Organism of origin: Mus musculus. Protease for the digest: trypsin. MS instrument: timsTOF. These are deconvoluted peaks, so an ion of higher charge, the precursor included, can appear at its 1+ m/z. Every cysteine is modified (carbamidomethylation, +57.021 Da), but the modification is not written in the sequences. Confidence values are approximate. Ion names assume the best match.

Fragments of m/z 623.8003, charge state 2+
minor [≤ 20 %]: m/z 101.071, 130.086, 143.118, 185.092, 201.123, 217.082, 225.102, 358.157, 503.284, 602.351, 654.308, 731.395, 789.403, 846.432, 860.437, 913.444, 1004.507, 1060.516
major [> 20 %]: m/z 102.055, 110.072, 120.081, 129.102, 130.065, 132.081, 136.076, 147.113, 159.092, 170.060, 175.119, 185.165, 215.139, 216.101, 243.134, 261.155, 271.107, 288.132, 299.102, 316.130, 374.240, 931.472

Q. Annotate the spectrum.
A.
y1 +K	147.113
y2 +N	261.155
y3 +L	374.240
y4 +E	503.284
y5 +V	602.351
y6 +E	731.395
y7 +E	860.437
y8 +A	931.472
y9 +E	1060.516
b2 +WE	316.130
y1-H2O	129.102
y1-NH3	130.086
a2	288.132
immonium E	102.055
immonium W	159.092

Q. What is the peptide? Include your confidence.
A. WEAEEVELNK
Reliability: 99%

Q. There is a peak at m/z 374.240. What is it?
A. m/z: 374.240 | Ion: y3 | Description: the last 3 residues (LNK), charge 1+

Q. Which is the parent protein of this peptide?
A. Cysteine--tRNA ligase, cytoplasmic (Cars1, Q9ER72), residues 566 to 575.

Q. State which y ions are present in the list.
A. y1, y2, y3, y4, y5, y6, y7, y8 and y9.

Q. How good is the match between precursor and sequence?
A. Calculated m/z 623.8011 implies an error of -1.4 ppm.